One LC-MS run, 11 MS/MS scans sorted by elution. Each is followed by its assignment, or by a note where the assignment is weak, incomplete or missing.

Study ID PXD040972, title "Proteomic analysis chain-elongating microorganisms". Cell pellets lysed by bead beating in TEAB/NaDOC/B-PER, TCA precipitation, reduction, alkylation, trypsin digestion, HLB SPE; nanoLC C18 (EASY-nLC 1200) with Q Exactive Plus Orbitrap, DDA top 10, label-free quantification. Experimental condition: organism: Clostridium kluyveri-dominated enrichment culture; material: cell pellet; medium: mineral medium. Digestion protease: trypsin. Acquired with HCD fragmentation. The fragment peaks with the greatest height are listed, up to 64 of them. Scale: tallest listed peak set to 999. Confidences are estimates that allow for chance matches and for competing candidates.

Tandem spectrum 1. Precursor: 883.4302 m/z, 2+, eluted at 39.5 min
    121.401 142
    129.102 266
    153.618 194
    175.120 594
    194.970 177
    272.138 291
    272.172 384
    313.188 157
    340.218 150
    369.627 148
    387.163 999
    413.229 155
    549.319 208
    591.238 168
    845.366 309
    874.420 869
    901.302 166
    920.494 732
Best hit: RDDTIEDNKENFIR at M+1 (good, 90%)
Formula: C73H117N23O28 | Matched intensity: 66% | Stretches of unproven order: R1-D2, T4-D7, N8-E10, N11-I13
Identified fragments: y1 at 175.120, b2 at 272.138, b3 at 387.163, y4 at 549.319, b7 at 845.366, parent-NH3++ at 874.420, y7 at 920.494

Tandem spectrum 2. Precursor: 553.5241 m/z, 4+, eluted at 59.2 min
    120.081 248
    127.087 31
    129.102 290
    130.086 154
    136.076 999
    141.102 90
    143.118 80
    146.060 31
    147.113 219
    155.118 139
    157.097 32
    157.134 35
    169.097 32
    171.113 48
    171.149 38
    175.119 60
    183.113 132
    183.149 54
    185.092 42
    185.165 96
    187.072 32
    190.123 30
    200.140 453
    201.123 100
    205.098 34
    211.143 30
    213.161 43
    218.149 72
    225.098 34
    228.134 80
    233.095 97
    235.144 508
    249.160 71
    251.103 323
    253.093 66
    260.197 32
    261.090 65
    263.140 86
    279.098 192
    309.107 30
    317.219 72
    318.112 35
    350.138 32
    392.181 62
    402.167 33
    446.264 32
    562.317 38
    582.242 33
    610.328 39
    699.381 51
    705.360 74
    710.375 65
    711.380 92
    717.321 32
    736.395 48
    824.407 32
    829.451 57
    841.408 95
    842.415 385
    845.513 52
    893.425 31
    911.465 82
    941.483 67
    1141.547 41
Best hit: NIDYIVVDHTEPDHSGSIAK at M+1 (good, 90%)
Formula: C96H148N26O34 | Matched intensity: 39% | Stretches of unproven order: N1-I2, D3-H9, T10-E11, P12-D13, S15-I18
Identified fragments: y1-H2O at 129.102, y1-NH3 at 130.086, Imm-Y at 136.076, y1 at 147.113, a2 at 200.140, y2-NH3 at 201.123, y2 at 218.149, b2 at 228.134, int IDY at 392.181, y6 at 562.317, y7 at 699.381, y9 at 911.465, y11 at 1141.547

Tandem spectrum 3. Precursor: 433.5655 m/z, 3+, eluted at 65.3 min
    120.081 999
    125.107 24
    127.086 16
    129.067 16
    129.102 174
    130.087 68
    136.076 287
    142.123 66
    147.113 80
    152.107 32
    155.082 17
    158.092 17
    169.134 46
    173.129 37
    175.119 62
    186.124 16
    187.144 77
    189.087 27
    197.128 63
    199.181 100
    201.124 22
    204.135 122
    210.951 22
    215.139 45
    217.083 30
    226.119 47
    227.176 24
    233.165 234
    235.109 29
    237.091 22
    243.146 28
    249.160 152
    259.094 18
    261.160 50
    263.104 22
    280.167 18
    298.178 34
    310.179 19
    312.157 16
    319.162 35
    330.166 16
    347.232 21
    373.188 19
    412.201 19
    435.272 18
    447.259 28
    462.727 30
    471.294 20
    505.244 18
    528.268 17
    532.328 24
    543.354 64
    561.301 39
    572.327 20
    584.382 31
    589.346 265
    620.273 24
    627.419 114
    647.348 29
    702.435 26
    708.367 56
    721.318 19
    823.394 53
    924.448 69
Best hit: FLLTDFNKDGK at M+1 (firm, 99%)
Formula: C60H92N14O18 | Matched intensity: 60% | Stretches of unproven order: F1-L2
Identified fragments: Imm-F at 120.081, y1-H2O at 129.102, y1-NH3 at 130.087, y1 at 147.113, y2-H2O at 186.124, int LT-CO at 187.144, int TD-CO at 189.087, int LT-H2O at 197.128, int LL-CO at 199.181, y2 at 204.135, int LT at 215.139, int TD at 217.083, int LL at 227.176, a2 at 233.165, int DF-CO at 235.109, b2-H2O at 243.146, b2 at 261.160, int DF at 263.104, int LTD-H2O at 312.157, y3 at 319.162, int LTD at 330.166, y7++ at 412.201, y4 at 447.259, y8++ at 462.727, int DFNK at 505.244, y5 at 561.301, y6 at 708.367, y7 at 823.394, y8 at 924.448

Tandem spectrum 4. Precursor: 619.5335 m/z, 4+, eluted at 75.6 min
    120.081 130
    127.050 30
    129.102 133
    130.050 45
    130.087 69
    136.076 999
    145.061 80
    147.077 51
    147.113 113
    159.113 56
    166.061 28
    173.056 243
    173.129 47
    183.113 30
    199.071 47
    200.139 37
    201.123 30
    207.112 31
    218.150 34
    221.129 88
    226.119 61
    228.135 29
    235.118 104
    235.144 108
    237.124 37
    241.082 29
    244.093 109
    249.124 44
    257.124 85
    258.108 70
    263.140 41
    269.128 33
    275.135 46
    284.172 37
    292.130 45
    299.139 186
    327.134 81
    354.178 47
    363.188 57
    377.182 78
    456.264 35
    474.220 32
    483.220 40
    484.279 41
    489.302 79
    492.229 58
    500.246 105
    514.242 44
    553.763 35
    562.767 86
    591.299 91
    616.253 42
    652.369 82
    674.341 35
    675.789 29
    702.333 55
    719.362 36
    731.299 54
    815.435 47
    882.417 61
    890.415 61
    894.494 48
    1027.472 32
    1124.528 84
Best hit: YVSGHFGHC(+57.02)EGFTIYQVESEK at M+1 (good, 90%)
Formula: C111H156N28O35S | Matched intensity: 42% | Stretches of unproven order: Y1-V2, S3-G11, F12-I14, S19-E20
Identified fragments: Imm-F at 120.081, y1-H2O at 129.102, y1-NH3 at 130.087, Imm-Y at 136.076, y1 at 147.113, a2 at 235.144, b2 at 263.140, y3 at 363.188, y4-H2O at 474.220, y4 at 492.229, y5 at 591.299, b11++ at 616.253, y6-NH3 at 702.333, y6 at 719.362, b13-H2O++ at 731.299, y7 at 882.417

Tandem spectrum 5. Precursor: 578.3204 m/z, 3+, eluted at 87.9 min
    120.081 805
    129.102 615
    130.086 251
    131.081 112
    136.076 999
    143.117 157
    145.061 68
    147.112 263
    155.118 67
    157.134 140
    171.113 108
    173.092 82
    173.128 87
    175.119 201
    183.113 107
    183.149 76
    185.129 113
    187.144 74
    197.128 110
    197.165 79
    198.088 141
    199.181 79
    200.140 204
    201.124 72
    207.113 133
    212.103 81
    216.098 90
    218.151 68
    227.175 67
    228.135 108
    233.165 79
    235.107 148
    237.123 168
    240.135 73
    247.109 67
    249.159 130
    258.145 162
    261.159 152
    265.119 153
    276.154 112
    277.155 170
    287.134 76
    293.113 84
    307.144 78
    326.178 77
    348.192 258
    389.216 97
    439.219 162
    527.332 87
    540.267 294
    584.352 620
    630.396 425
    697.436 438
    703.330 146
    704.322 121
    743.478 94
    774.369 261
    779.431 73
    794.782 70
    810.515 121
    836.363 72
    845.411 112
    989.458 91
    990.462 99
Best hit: KLFLAGIGSAAYTYEK at M+1 (good, 90%)
Formula: C82H126N18O23 | Matched intensity: 49% | Stretches of unproven order: K1-G6, G8-S9
Identified fragments: Imm-F at 120.081, y1-H2O at 129.102, y1-NH3 at 130.086, Imm-Y at 136.076, y1 at 147.112, int GSA-H2O at 198.088, int GSA at 216.098, int GIG at 228.135, y2-H2O at 258.145, y2 at 276.154, int GSAA at 287.134, int FLAG at 389.216, y3 at 439.219, y4 at 540.267, b6 at 630.396, y5 at 703.330, b7 at 743.478, y6 at 774.369, y7 at 845.411, y9 at 989.458, y9 M+1 at 990.462

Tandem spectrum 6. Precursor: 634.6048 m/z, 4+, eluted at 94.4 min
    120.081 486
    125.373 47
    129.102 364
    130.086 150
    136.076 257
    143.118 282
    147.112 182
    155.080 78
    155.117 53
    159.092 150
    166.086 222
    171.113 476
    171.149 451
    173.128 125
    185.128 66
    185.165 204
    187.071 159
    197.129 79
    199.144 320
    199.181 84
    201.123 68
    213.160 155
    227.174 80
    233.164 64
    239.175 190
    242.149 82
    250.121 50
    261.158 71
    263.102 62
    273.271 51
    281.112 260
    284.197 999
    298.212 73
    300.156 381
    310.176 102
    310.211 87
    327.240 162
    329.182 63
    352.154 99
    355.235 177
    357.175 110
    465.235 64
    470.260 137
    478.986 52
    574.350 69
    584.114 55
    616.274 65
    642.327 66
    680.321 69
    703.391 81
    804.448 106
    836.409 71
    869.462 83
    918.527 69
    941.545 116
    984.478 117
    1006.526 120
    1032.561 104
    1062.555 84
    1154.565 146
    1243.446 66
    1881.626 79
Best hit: VVVLLGQNHDKLWDITEGELKK at M+1 (good, 90%)
Formula: C115H188N30O34 | Matched intensity: 23% | Stretches of unproven order: L5-W13, D14-I15, G18-K21
Identified fragments: y1-H2O at 129.102, y1-NH3 at 130.086, y1 at 147.112, Imm-W at 159.092, a2 at 171.149, b2 at 199.144, b3 at 298.212, y5 at 574.350, y6 at 703.391, y7 at 804.448, y9 at 1032.561, y18++ at 1062.555

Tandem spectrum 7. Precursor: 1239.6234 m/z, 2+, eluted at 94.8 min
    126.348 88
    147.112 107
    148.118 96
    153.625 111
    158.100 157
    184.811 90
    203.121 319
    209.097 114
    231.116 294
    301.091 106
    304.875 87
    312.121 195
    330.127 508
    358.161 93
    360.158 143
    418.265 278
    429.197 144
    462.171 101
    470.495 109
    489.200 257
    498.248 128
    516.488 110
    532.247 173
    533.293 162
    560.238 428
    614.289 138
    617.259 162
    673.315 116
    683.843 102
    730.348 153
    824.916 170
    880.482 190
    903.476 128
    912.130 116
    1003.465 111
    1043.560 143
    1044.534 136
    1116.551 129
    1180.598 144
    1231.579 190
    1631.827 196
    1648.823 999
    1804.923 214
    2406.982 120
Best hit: MVEEAIGVPVSANHYYAIDGTIK at M+1 (firm, 99%)
Formula: C111H173N27O35S | Matched intensity: 61% | Stretches of unproven order: M1-V2, P9-N13, H14-Y15, Y16-I18, G20-I22
Identified fragments: y1 at 147.112, a2 at 203.121, b2 at 231.116, int EEA-H2O at 312.121, int EEA at 330.127, int VEE at 358.161, b3 at 360.158, y4 at 418.265, int VEEA at 429.197, b4 at 489.200, y5 at 533.293, b5 at 560.238, b6 at 673.315, b7 at 730.348, y15++ at 824.916, y8 at 880.482, y10 at 1180.598, y15 at 1648.823, y17 at 1804.923

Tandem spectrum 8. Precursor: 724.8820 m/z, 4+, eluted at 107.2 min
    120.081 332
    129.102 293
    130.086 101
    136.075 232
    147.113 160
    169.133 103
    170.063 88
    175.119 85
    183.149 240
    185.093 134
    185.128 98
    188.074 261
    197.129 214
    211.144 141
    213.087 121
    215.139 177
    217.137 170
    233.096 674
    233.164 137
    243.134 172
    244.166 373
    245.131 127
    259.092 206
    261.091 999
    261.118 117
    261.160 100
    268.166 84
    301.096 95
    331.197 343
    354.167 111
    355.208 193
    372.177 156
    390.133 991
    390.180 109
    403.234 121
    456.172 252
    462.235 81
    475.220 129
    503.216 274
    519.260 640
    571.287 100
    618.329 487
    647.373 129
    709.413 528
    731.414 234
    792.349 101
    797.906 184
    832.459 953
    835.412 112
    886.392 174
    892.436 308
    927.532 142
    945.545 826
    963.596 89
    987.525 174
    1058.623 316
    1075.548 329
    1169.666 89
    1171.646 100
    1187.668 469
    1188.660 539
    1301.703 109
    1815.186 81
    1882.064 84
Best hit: LEDRYDIVALLPIGYPDQDPSPRPR at M+1 (fair, 75%)
Identified fragments: Imm-Y at 136.075, y1 at 175.119, a2 at 215.139, b2 at 243.134, y6++ at 355.208, y6 at 709.413, b6 at 792.349, y14++ at 797.906, y18-NH3++ at 987.525, b9 at 1075.548, b11 at 1301.703

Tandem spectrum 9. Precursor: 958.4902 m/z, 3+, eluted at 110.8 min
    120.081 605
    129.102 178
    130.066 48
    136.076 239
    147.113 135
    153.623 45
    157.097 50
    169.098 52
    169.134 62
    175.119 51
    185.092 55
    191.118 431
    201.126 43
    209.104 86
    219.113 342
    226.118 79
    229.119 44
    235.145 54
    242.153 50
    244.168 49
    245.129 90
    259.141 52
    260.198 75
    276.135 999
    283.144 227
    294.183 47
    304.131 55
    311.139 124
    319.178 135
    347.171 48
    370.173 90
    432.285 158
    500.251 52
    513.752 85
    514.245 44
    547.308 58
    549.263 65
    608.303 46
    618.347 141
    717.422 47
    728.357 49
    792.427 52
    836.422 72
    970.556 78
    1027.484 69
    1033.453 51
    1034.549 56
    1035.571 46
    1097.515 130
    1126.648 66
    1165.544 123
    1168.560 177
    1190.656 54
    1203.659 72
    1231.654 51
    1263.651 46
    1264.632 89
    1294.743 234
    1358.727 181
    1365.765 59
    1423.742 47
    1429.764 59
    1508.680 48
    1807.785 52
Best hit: AFGAPSGQAFGIMHAAPAGVGM(+15.99)IVADTALK at M+1 (good, 90%)
Formula: C128H202N34O37S2 | Matched intensity: 64% | Stretches of unproven order: A1-F2, P5-A15, P17-A18, G19-V20, G21-I23, T27-A28
Identified fragments: Imm-F at 120.081, y1-H2O at 129.102, y1 at 147.113, int GV at 157.097, int AP at 169.098, int PS at 185.092, a2 at 191.118, int HA at 209.104, b2 at 219.113, int GAP at 226.118, y2 at 260.198, b3 at 276.135, int VGM(+15.99) at 304.131, a4 at 319.178, b4 at 347.171, int PSGQ at 370.173, y4 at 432.285, y5 at 547.308, y6 at 618.347, y7 at 717.422, y10-CH4SO at 970.556, y10 at 1034.549, y12-CH4SO at 1126.648, y12 at 1190.656, y26-CH4SO++ at 1231.654, y26++ at 1263.651, y14-CH4SO at 1294.743, y14 at 1358.727, y15 at 1429.764

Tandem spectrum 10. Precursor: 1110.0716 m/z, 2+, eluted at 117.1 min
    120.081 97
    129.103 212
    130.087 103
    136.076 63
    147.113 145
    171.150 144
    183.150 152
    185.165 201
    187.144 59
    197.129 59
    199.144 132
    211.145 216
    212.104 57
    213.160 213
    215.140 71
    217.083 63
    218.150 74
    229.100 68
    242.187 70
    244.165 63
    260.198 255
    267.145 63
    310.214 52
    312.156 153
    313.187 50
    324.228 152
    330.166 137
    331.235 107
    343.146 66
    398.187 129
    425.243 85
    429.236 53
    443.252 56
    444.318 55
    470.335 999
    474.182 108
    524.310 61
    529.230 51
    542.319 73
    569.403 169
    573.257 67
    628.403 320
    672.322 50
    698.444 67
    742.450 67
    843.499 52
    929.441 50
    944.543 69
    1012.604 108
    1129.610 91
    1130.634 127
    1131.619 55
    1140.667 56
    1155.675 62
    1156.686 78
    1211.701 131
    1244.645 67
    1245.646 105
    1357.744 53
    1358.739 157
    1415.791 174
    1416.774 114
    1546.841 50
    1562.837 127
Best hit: VVMGGPMMGFAQSNLEVPILK at M+1 (firm, 99%)
Formula: C99H164N24O27S3 | Matched intensity: 44% | Stretches of unproven order: M3-M7, G9-F10, S13-L15, P18-I19
Identified fragments: Imm-F at 120.081, y1-H2O at 129.103, y1-NH3 at 130.087, y1 at 147.113, a2 at 171.150, b2 at 199.144, int GGP at 212.104, y2-H2O at 242.187, y2 at 260.198, int VPI at 310.214, int PIL at 324.228, int MGGP at 343.146, y4 at 470.335, y5 at 569.403, b7 at 672.322, y6 at 698.444, y9 at 1012.604, y10 at 1140.667, y11 at 1211.701, y13 at 1415.791, y14 at 1546.841

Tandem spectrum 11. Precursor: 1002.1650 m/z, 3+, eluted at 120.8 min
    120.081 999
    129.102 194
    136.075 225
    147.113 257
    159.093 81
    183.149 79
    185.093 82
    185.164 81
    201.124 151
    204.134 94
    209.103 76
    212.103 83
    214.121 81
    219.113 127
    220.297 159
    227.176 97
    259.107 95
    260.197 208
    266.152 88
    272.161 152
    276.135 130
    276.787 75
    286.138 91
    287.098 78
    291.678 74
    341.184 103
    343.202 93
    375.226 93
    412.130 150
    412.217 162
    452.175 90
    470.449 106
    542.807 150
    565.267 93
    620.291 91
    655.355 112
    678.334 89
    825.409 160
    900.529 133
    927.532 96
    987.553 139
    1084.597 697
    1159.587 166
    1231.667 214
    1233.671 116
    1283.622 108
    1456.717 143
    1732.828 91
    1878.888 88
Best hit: TGLASGEFTVTNGDFQFFPSVQQGLDIK at M+1 (fair, 80%); else TGLASGEFTVTN(+0.98)GDFQFFPSVQQGLDIK (speculative, 5%)
A deamidated peptide is hard to tell from a heavier isotope of the unmodified one.
Identified fragments for the first candidate: Imm-F at 120.081, y1-H2O at 129.102, y1 at 147.113, int PS at 185.093, int TV at 201.124, y2 at 260.197, b3 at 272.161, int FQ at 276.135, int GLD at 286.138, int NGD at 287.098, b4 at 343.202, y3 at 375.226, b5-H2O at 412.217, y10++ at 542.807, y8 at 900.529, y9 at 987.553, y10 at 1084.597, y11 at 1231.667